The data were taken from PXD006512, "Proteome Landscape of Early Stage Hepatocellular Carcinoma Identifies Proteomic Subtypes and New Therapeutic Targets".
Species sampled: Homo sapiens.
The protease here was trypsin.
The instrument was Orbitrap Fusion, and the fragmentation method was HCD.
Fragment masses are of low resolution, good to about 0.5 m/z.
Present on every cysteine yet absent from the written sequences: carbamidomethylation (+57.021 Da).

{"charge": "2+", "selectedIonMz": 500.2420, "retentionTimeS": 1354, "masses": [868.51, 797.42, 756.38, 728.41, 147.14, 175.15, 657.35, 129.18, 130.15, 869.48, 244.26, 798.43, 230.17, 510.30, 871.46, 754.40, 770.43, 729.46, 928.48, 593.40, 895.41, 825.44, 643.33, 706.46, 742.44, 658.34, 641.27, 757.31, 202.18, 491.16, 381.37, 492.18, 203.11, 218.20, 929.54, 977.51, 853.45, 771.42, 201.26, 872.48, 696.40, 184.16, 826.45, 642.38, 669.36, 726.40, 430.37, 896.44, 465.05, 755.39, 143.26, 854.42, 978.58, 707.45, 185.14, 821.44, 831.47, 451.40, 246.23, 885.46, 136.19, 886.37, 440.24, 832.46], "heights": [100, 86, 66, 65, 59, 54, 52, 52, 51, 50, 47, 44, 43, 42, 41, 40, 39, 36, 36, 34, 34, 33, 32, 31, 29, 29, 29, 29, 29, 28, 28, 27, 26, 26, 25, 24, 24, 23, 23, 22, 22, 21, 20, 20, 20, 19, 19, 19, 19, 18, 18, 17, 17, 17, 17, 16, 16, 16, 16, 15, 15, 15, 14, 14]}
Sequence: AGEYEALPK, carrying a sodium ion in place of a proton (+21.982 Da) at an undetermined site
How sure: 0.90
Taxon: Homo sapiens | Observed mass: 998.469 Da
Peak assignments:
147.14  y1
244.26  y2
742.44  y6
871.46  y7
928.48  y8
465.05  y8++
643.33  b6
756.38  b7
853.45  b8
230.17  a3
129.18  b2 or y1-H2O
491.16  precursor-H2O++
136.19  imm(Y)
757.31  b7 13C
872.48  y7 13C
929.54  y8 13C